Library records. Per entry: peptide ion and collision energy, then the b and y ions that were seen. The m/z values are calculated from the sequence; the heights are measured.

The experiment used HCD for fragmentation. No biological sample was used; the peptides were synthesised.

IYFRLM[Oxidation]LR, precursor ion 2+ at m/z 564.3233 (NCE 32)
175.12[100%] "y1"
277.15[54%] "b2"
288.20[14%] "y2"
352.72[3%] "y5(2+)"
420.73[3%] "b6(2+)"
424.22[3%] "b3"
426.25[13%] "y6(2+)"
435.24[6%] "y3"
507.78[10%] "y7(2+)"
548.32[27%] "y4"
580.32[23%] "b4"
693.41[6%] "b5"
704.42[2%] "y5"
840.44[14%] "b6"
953.53[15%] "b7"

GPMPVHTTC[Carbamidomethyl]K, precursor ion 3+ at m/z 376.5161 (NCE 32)
147.11[21%] "y1"
155.08[100%] "b2"
307.14[41%] "y2"
310.15[9%] "b6(2+)"
323.65[71%] "y5(2+)"
373.19[18%] "y6(2+)"
383.17[2%] "b4"
408.19[41%] "y3"
421.71[78%] "y7(2+)"
487.23[19%] "y8(2+)"
491.22[8%] "b9(2+)"
509.24[73%] "y4"
646.30[96%] "y5"
745.37[31%] "y6"
842.42[36%] "y7"

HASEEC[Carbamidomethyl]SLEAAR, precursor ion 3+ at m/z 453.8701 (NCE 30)
175.12[20%] "y1"
209.10[23%] "b2"
246.16[8%] "y2"
277.61[7%] "b5(2+)"
280.16[2%] "y5(2+)"
296.14[6%] "b3"
317.19[42%] "y3"
425.18[32%] "b4"
446.24[100%] "y4"
554.22[36%] "b5"
559.32[39%] "y5"
646.35[42%] "y6"
714.25[9%] "b6"
801.28[17%] "b7"
806.38[5%] "y7"
914.37[1%] "b8"

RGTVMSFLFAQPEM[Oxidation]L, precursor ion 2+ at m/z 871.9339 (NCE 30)
132.10[2%] "y1"
279.14[42%] "y2"
408.18[6%] "y3"
414.25[3%] "b4"
446.74[5%] "b8(2+)"
505.23[100%] "y4"
520.27[5%] "b9(2+)"
545.29[4%] "b5"
555.79[3%] "b10(2+)"
632.32[3%] "b6"
633.29[4%] "y5"
779.39[8%] "b7"
892.47[18%] "b8"
1039.54[15%] "b9"
1110.58[19%] "b10"
1238.64[80%] "b11"
1464.73[6%] "b13"

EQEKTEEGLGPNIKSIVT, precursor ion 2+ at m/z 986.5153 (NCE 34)
120.07[5%] "y1"
219.13[30%] "y2"
258.11[100%] "b2"
387.15[39%] "b3"
515.25[32%] "b4"
547.34[81%] "y5"
551.26[16%] "b10(2+)"
616.29[47%] "b5"
656.80[16%] "b12(2+)"
660.43[12%] "y6"
713.35[16%] "b13(2+)"
745.34[37%] "b6"
820.91[67%] "b15(2+)"
871.52[14%] "y8"
874.38[39%] "b7"
877.45[11%] "b16(2+)"
926.99[11%] "b17(2+)"
928.55[28%] "y9"
931.40[18%] "b8"
1044.48[53%] "b9"
1098.65[26%] "y11"
1101.51[44%] "b10"
1227.69[11%] "y12"
1312.60[30%] "b12"
1356.74[11%] "y13"
1425.69[35%] "b13"
1457.78[21%] "y14"
1585.88[7%] "y15"

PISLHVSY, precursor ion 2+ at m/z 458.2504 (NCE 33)
182.08[100%] "y1"
211.14[36%] "b2"
269.11[77%] "y2"
274.66[100%] "b5(2+)"
298.18[28%] "b3"
324.20[16%] "b6(2+)"
367.71[21%] "b7(2+)"
411.26[33%] "b4"
505.24[48%] "y4"
548.32[96%] "b5"
647.39[16%] "b6"
705.36[41%] "y6"
818.44[23%] "y7"

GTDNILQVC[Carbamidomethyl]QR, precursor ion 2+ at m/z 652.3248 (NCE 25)
159.08[3%] "b2"
175.12[4%] "y1"
274.10[1%] "b3"
303.18[5%] "y2"
388.15[9%] "b4"
402.21[1%] "y6(2+)"
463.21[30%] "y3"
501.23[21%] "b5"
515.78[1%] "y8(2+)"
562.28[33%] "y4"
573.29[1%] "y9(2+)"
614.31[7%] "b6"
690.34[56%] "y5"
742.37[4%] "b7"
803.42[100%] "y6"
841.44[5%] "b8"
916.50[11%] "y7"
1030.55[5%] "y8"
1145.57[4%] "y9"

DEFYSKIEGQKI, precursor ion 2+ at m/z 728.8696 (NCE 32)
132.10[2%] "y1"
245.08[100%] "b2"
260.20[34%] "y2"
388.26[2%] "y3"
392.15[43%] "b3"
408.25[1%] "y7(2+)"
445.28[14%] "y4"
451.77[3%] "y8(2+)"
533.30[8%] "y9(2+)"
555.21[6%] "b4"
574.32[14%] "y5"
606.83[16%] "y10(2+)"
642.24[4%] "b5"
663.32[2%] "b11(2+)"
671.36[5%] "y11(2+)"
687.40[10%] "y6"
770.34[1%] "b6"
815.50[9%] "y7"
883.42[7%] "b7"
902.53[25%] "y8"
1012.46[5%] "b8"
1065.59[17%] "y9"
1069.48[2%] "b9"
1197.54[3%] "b10"
1212.66[5%] "y10"

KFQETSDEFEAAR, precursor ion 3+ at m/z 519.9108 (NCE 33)
175.12[32%] "y1"
246.16[21%] "y2"
276.17[6%] "b2"
297.16[10%] "y5(2+)"
317.19[74%] "y3"
317.66[2%] "b5(2+)"
361.18[1%] "b6(2+)"
404.23[12%] "b3"
446.24[100%] "y4"
533.27[11%] "b4"
593.30[64%] "y5"
634.32[6%] "b5"
721.35[4%] "b6"
722.35[18%] "y6"
836.38[25%] "b7"
837.37[18%] "y7"
924.41[4%] "y8"
965.42[19%] "b8"
1112.49[2%] "b9"

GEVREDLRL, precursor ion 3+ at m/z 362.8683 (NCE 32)
132.10[18%] "y1"
187.07[17%] "b2"
288.20[100%] "y2"
401.23[16%] "y6(2+)"
401.29[86%] "y3"
450.77[85%] "y7(2+)"
515.29[6%] "y8(2+)"
516.31[14%] "y4"
645.36[13%] "y5"